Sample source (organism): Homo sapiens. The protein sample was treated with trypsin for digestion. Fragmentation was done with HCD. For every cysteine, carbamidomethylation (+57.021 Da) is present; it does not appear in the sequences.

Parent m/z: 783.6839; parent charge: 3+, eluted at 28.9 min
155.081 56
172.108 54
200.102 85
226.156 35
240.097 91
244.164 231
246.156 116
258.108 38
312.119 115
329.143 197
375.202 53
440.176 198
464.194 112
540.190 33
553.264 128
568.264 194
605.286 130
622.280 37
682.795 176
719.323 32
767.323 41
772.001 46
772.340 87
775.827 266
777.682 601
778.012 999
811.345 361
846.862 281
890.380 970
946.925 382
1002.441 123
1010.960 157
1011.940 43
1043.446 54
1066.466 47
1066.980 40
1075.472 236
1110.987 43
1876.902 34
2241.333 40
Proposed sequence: QAEQLSAAGEGGDAGRMDTEEAR (confident)
Modifications: none; Theoretical neutral mass: 2348.0299 Da; Matched intensity: 88%; Backbone bonds with an ion: 13 of 22; From protein: RNA-binding protein PNO1 (PNO1, Q9NRX1); Taxon: Homo sapiens; Measured neutral mass: 2348.030 Da; Order not shown by the fragments: G9-E10, G11-D13, A14-D18, T19-E20, A22-R23
Ions assigned: parent-NH3+++ = 778.012 | y18++ = 890.380 | parent-H2O+++ = 777.682 | y19++ = 946.925 | y16++ = 811.345 | y17++ = 846.862 | y15++ = 775.827 | y21++ = 1075.472 | b4-NH3 = 440.176 | b3 = 329.143 | y10++ = 568.264 | y13++ = 682.795 | y20++ = 1010.960 | y5 = 605.286 | b5-NH3 = 553.264 | y20-NH3++ = 1002.441 | y2 = 246.156 | b3-NH3 = 312.119 | int. EQ-H2O = 240.097 | b2 = 200.102 | a2 = 172.108 | b21-H2O++ = 1043.446 | y3 = 375.202 | y21-H2O++ = 1066.466 | y22++ = 1110.987 | y15-NH3++ = 767.323 | int. EQ = 258.108